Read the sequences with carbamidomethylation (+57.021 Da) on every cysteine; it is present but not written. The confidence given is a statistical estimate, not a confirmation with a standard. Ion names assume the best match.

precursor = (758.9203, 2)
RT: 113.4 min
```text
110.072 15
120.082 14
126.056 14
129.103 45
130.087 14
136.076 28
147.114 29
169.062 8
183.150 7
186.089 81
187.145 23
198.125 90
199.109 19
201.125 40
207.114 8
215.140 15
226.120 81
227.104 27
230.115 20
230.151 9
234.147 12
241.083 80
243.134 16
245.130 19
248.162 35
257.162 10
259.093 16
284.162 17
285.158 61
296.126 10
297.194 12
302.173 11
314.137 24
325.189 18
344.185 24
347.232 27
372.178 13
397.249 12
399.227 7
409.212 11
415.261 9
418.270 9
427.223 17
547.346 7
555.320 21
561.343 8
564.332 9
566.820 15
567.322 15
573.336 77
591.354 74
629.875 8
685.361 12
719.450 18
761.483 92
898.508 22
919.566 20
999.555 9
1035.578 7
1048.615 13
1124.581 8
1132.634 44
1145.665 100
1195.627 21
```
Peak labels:
- immonium F, 120.082
- y1-18, 129.103
- y1-17, 130.087
- y1, 147.114
- y2-18, 230.151
- b2-18, 241.083
- y2, 248.162
- b2, 259.093
- int. PES-18, 296.126
- int. PES, 314.137
- a3, 344.185
- y3, 347.232
- b3, 372.178
- int. IPES, 427.223
- int. PESLK, 555.320
- y10-18^2, 564.332
- y10^2, 573.336
- y5, 591.354
- y11^2, 629.875
- y6, 719.450
- y8, 919.566
- y9, 1048.615
- y10, 1145.665
Peptide: (+42.01)-TDIPESLKPFVTK
Confidence in the match: high, 99%
Calculated mass: 1515.8185 Da | Precursor error: +5.0 ppm | Share of listed intensity explained: 42% | Bond coverage: 9 of 12 | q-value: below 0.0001

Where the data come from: The sample was obtained from Candida albicans. Sample conditions: material: isolated mitochondria; extract: FASP trypsin digest. Peptides were produced with trypsin as the protease. Acquired on LTQ Orbitrap Elite with HCD.